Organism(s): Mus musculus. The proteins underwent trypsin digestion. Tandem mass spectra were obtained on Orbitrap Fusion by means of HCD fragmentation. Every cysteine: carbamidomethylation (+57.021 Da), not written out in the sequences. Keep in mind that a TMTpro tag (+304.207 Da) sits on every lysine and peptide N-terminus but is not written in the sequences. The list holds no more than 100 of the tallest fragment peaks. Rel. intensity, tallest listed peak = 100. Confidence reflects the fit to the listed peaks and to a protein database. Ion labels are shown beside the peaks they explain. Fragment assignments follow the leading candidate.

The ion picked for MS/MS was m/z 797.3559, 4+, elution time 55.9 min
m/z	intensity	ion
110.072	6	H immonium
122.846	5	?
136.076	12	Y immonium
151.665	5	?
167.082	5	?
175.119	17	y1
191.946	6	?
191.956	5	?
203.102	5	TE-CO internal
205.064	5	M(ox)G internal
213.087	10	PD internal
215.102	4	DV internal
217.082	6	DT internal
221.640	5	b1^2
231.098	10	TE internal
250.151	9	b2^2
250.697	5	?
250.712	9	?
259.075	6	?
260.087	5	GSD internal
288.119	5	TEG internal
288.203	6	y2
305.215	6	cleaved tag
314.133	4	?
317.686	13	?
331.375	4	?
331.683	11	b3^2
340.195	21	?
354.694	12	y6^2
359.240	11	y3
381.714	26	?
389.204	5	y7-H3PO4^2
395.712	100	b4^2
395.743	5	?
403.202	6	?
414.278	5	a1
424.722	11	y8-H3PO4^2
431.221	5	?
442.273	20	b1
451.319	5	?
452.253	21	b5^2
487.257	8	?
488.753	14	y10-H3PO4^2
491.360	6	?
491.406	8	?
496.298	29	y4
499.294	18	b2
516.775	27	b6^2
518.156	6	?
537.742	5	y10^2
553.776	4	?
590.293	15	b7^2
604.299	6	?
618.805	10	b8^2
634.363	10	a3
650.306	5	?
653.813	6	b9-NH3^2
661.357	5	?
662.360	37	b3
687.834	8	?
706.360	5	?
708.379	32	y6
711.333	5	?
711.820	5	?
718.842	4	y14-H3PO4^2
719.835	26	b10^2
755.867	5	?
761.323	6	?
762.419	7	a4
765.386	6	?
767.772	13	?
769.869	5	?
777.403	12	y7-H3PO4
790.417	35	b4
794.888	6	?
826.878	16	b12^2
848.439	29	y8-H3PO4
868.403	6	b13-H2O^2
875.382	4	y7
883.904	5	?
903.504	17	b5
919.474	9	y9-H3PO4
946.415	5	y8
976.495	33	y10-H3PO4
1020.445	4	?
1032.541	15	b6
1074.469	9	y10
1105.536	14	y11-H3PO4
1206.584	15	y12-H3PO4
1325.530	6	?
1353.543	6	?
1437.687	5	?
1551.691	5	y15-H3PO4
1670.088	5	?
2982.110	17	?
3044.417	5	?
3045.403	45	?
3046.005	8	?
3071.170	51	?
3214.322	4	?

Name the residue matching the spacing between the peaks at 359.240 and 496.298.
Gap 137.058: histidine (H), residue mass 137.059.

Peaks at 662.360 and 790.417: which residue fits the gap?
Delta = 128.057; match: glutamine (Q) (residue mass 128.059).

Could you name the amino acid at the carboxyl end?
Arginine (R).

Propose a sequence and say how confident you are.
HGYQLEM(ox)GSDVDTETEGAAS(ph)PDHALR
P(correct): 0.99

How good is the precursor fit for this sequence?
m/z calculated: 797.3556. Resulting error: +0.4 ppm.

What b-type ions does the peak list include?
b1, b2, b3, b4, b5, b6, b7, b8, b10 and b12.

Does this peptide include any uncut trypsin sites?
Zero missed sites.

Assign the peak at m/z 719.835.
Peak at m/z 719.835, assigned b10^2: the first 10 residues (HGYQLEMGSD), charge 2+.